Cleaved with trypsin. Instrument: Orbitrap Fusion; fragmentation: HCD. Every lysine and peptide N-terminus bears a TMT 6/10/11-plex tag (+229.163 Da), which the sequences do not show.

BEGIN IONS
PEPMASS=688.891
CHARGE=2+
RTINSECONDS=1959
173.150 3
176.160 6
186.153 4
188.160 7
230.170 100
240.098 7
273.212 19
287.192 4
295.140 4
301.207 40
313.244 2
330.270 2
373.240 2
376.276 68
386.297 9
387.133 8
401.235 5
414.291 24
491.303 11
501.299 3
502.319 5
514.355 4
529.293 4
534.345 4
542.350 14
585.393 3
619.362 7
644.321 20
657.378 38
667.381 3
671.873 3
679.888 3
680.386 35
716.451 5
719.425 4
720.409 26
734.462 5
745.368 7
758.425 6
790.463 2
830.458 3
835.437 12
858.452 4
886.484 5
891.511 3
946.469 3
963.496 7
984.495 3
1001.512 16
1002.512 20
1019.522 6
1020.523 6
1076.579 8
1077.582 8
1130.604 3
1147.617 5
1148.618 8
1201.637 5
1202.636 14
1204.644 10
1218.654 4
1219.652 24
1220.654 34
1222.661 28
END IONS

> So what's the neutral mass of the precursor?
It is 1375.767 Da, since (m/z − 1.00728) × 2 gives that value.

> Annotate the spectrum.
intact tag at 230.17, a1 at 273.21, b1 at 301.21, y1 at 376.28, a2 at 386.30, b2 at 414.29, y2 at 491.30, a3 at 514.36, b3 at 542.35, y3 at 619.36, b4 at 657.38, parent-18(2+) at 679.89, parent-17(2+) at 680.39, y4 at 720.41, b5 at 758.43, y5 at 835.44, b6 at 886.48, y6-17 at 946.47, y6 at 963.50, b7 at 1001.51, b7 isotope at 1002.51, y7 at 1076.58, y7 isotope at 1077.58

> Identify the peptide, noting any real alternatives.
  ALQDTQDK (confident)

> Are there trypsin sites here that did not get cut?
Missed sites: 0.

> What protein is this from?
RE10908p (Dmel\CG8613, Q5BIA9), residues 621 to 628; it is shared, with other genes numbering 1.

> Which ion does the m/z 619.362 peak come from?
m/z 619.362 represents y3, namely the last 3 residues (QDK), charge 1+.